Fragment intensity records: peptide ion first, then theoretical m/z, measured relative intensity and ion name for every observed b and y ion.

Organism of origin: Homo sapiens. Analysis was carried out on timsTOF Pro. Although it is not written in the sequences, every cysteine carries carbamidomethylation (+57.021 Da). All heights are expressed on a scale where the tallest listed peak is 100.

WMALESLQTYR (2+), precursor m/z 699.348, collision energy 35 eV
moz = 389.164, i = 100, id = b3
moz = 439.230, i = 30, id = y3
moz = 567.289, i = 47, id = y4
moz = 680.373, i = 29, id = y5
moz = 767.405, i = 62, id = y6
moz = 896.447, i = 60, id = y7
moz = 1009.531, i = 23, id = y8
moz = 1080.568, i = 59, id = y9
moz = 1211.609, i = 21, id = y10

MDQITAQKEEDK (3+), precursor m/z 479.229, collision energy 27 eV
moz = 375.133, i = 50, id = b3
moz = 388.693, i = 58, id = y6(2+)
moz = 391.182, i = 16, id = y3
moz = 520.225, i = 29, id = y4
moz = 595.307, i = 43, id = y10(2+)
moz = 648.320, i = 100, id = y5
moz = 652.820, i = 34, id = y11(2+)
moz = 776.378, i = 49, id = y6
moz = 847.416, i = 48, id = y7
moz = 916.456, i = 9, id = b8
moz = 948.463, i = 38, id = y8
moz = 1061.547, i = 17, id = y9

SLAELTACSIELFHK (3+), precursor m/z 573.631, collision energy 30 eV
moz = 544.324, i = 52, id = y4
moz = 603.303, i = 88, id = y10(2+)
moz = 615.335, i = 78, id = b6
moz = 673.367, i = 100, id = y5
moz = 873.483, i = 49, id = y7
moz = 1033.514, i = 57, id = y8
moz = 1104.551, i = 58, id = y9
moz = 1205.598, i = 47, id = y10

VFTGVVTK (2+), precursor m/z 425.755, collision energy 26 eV
moz = 347.229, i = 48, id = y3
moz = 405.213, i = 73, id = b4
moz = 503.319, i = 72, id = y5
moz = 504.282, i = 100, id = b5
moz = 604.366, i = 69, id = y6
moz = 751.435, i = 96, id = y7

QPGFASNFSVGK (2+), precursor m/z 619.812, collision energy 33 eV
moz = 303.203, i = 37, id = y3
moz = 537.303, i = 53, id = y5
moz = 588.278, i = 51, id = b6
moz = 651.346, i = 44, id = y6
moz = 738.378, i = 100, id = y7
moz = 849.389, i = 31, id = b8
moz = 956.484, i = 20, id = y9
moz = 1013.505, i = 34, id = y10
moz = 1092.511, i = 49, id = b11

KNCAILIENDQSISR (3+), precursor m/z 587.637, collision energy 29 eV
moz = 462.267, i = 72, id = y4
moz = 474.213, i = 76, id = b4
moz = 587.297, i = 100, id = b5
moz = 590.326, i = 70, id = y5
moz = 700.381, i = 95, id = b6
moz = 819.396, i = 57, id = y7
moz = 948.438, i = 93, id = y8